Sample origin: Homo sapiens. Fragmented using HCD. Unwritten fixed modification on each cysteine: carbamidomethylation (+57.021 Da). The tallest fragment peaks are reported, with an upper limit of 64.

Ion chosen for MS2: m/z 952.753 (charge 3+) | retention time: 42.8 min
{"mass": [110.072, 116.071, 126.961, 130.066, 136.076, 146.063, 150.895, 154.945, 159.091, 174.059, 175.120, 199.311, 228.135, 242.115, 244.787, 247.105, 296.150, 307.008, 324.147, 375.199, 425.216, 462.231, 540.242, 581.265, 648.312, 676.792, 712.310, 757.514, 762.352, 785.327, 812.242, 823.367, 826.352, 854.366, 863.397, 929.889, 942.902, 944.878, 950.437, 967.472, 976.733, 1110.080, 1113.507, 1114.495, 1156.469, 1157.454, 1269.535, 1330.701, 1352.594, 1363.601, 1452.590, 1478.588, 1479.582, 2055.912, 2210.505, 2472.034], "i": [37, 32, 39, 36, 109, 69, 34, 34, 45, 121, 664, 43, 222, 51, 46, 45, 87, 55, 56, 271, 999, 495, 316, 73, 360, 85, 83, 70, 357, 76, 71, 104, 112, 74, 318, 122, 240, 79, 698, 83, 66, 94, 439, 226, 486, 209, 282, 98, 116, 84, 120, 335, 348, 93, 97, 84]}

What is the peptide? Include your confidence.
(ac)-MESGEIHSDQITASSQYSTNWSAER
Confidence: 99%
Alternatives: n/a

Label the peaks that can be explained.
175.120 is y1 | 375.199 is y3 | 462.231 is y4 | 648.312 is y5 | 762.352 is y6 | 863.397 is y7 | 950.437 is y8 | 1113.507 is y9 | 174.059 is b1 | 826.352 is b7 | 1156.469 is b10 | 1269.535 is b11 | 1352.594 is b12-H2O | 676.792 is b12-H2O^2+ | 712.310 is b13-H2O^2+ | 146.063 is a1 | 110.072 is imm. H | 136.076 is imm. Y | 159.091 is imm. W

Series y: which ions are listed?
y1, y3, y4, y5, y6, y7, y8 and y9.

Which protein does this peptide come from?
Neuropilin-1 (NRP1, O14786), residues 281 to 305.

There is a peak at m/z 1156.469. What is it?
m/z 1156.469 is assigned as b10, that is, the first 10 residues (MESGEIHSDQ), charge 1+.